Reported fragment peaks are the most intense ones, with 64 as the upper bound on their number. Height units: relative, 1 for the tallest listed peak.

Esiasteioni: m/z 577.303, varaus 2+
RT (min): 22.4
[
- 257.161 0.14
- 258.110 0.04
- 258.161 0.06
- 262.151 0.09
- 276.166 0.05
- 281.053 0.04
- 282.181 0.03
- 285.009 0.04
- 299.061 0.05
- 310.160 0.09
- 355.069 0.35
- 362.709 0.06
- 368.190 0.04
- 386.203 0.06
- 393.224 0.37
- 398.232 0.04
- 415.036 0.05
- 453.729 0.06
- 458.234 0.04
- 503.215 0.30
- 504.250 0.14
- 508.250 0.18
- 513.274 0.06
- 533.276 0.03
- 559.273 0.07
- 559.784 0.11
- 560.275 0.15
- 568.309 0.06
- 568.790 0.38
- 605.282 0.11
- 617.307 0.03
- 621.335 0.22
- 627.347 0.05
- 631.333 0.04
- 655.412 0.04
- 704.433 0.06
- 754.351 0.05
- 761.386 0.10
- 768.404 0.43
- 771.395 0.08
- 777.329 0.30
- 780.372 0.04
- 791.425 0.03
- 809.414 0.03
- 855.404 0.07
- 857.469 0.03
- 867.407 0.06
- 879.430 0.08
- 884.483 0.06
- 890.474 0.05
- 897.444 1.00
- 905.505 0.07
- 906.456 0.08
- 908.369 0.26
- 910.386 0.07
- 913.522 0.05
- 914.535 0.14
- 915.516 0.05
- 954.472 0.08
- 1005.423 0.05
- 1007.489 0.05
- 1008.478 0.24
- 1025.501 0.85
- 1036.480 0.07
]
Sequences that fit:
  KQEFLDFAR (99%)
Protein's organism: Myxococcus xanthus
Fragment assignments: 393.224 [y3], 508.250 [y4], 621.335 [y5], 768.404 [y6], 897.444 [y7], 1025.501 [y8], 257.161 [b2], 386.203 [b3], 533.276 [b4], 761.386 [b6], 879.430 [y7-H2O], 1007.489 [y8-H2O], 1008.478 [y8-NH3], 504.250 [y8-H2O²⁺], 368.190 [b3-H2O], 568.790 [parent-NH3²⁺], 258.110 [int. QE]

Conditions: Sample from Myxococcus xanthus. Sample conditions: material: cells; treatment: biotin 100 µM and cephalexin 35 µg/ml; time: 4 h; medium: 1% CTT liquid medium; extract: streptavidin enrichment of biotinylated proteins, on-bead tryptic digest. The proteins underwent trypsin digestion. Precursors were fragmented using HCD; instrument: Orbitrap Exploris 480.